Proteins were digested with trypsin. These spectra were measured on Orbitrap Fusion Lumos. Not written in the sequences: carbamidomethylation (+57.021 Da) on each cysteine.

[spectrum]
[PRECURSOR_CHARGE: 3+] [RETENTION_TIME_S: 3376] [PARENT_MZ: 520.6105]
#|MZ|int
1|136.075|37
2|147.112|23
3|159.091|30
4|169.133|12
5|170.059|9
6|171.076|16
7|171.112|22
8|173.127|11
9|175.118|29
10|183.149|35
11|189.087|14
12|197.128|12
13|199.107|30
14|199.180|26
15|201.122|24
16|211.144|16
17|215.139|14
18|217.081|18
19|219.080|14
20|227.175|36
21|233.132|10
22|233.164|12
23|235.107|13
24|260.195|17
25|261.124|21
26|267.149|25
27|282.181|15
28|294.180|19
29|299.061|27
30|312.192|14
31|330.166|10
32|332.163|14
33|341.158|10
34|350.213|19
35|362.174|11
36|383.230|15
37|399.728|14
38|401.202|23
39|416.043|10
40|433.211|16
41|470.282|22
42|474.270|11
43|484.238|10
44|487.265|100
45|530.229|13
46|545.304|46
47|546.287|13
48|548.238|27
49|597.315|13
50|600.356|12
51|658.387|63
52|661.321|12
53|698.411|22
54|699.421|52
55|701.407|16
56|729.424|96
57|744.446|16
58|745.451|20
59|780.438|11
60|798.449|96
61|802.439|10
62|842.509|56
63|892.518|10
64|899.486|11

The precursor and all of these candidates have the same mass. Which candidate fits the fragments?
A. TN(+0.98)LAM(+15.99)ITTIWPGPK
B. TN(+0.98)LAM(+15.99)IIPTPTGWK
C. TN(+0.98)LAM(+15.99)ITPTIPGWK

C, i.e. TN(+0.98)LAM(+15.99)ITPTIPGWK. b and y ions matched to peaks: 9 for A, 7 for B and 11 for C.

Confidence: 98%
Interpreted peaks:
  147.112 y1
  487.265 y4
  600.356 y5
  798.449 y7
  399.728 y7^2+
  899.486 y8
  217.081 b2
  330.166 b3
  401.202 b4
  548.238 b5
  661.321 b6
  780.438 y7-H2O
  484.238 b5-CH4SO
  530.229 b5-H2O
  189.087 a2
  294.180 int. ITP-H2O
  312.192 int. ITP
  332.163 int. LAM(+15.99)
  341.158 int. PGW
  362.174 int. M(+15.99)IT
  433.211 int. AM(+15.99)IT
  159.091 imm W